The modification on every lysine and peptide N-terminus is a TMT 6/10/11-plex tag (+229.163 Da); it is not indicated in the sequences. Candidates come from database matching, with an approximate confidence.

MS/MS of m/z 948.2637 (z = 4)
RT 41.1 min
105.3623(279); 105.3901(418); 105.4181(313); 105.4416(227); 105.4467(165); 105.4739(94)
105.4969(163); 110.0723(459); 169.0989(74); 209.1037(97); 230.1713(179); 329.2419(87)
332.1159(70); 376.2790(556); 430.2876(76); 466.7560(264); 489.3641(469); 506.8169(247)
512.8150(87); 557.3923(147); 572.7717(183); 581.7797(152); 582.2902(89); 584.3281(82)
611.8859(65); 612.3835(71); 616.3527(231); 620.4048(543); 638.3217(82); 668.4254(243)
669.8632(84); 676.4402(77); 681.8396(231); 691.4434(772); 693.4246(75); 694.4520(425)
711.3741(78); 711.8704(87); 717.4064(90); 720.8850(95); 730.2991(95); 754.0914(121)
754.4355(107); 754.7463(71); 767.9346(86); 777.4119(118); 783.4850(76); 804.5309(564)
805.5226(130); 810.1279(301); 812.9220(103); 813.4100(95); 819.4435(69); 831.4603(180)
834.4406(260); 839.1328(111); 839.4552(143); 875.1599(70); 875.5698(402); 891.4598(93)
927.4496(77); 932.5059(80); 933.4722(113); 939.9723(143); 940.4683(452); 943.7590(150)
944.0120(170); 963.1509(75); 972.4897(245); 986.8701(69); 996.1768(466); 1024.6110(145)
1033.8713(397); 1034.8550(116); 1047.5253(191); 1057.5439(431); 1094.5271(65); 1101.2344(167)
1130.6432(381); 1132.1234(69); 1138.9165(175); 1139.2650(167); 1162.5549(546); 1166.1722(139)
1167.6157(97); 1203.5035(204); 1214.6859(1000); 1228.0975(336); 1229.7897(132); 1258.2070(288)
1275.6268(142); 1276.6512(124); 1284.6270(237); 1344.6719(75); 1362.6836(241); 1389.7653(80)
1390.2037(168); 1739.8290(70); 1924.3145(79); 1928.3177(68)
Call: VTGETNTDDLSPAPDAWSRPDIPLHALAMLK
Confidence: 0.99
PTMs: only the fixed ones | Calculated mass: 3788.9813 Da | Explained intensity: 60%
Annotated peaks: 376.28 = y1, 489.36 = y2, 620.40 = y3, 691.44 = y4, 804.53 = y5, 875.57 = y6, 506.82 = y7++, 611.89 = y9++, 668.43 = y10++, 1024.61 = y16++, 1130.64 = y18++, 754.09 = y18+++, 1166.17 = y19++, 1214.69 = y20++, 810.13 = y20+++, 1258.21 = y21++, 839.13 = y21+++, 329.24 = b1, 430.29 = b2, 616.35 = b4, 717.41 = b5, 831.46 = b6, 932.51 = b7, 1047.53 = b8, 1162.55 = b9, 1275.63 = b10, 1362.68 = b11, 1228.10 = b21++, 1284.63 = b22++, 972.49 = b25+++, 996.18 = b26+++, 1033.87 = b27+++, 1057.54 = b28+++, 1101.23 = b29+++, 1138.92 = b30+++, 1344.67 = b11-H2O, 943.76 = parent-H2O++++, 944.01 = parent-NH3++++, 169.10 = PA internal, 209.10 = HA internal, 110.07 = H immonium, 230.17 = whole tag, 612.38 = y9++ M+1

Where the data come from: Proteins were proteolysed with trypsin. Fragmentation was done with HCD.